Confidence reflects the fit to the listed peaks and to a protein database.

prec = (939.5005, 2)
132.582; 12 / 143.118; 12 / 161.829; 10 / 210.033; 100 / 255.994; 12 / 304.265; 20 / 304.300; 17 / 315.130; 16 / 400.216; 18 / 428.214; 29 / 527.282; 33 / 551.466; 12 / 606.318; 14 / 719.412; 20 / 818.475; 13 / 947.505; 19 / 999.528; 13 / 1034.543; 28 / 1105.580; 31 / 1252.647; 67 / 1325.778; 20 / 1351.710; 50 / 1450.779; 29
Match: DAAGLVVFASEVLATTASR
Assignment confidence: 99%
Modified residues: none | Molecular formula: C82H136N22O28 | Theoretical neutral mass: 1876.9894 Da | Explained intensity: 62% | Cleavages seen: 10 of 18 | Observed mass: 1876.986 Da
Fragment assignments:
606.318: y6
719.412: y7
818.475: y8
947.505: y9
1034.543: y10
1105.580: y11
1252.647: y12
1351.710: y13
1450.779: y14
315.130: b4
428.214: b5
527.282: b6
400.216: a5

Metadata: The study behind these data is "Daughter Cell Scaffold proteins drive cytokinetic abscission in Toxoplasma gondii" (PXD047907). The sample was sourced from Toxoplasma gondii GT1. The study characterises Daughter Cell Scaffold proteins (DCS1, DCS2, PP2A-B2/DCS3) needed for cytokinetic abscission in Toxoplasma gondii tachyzoites. HA-tagged auxin-degradable strains and the parental Tir1 strain were used in anti-HA co-immunoprecipitations, with input and bound fractions analysed by mass spectrometry to find interacting partners. The sample: material: tachyzoites. Proteins were cut into peptides with trypsin. The spectra were recorded on Q Exactive.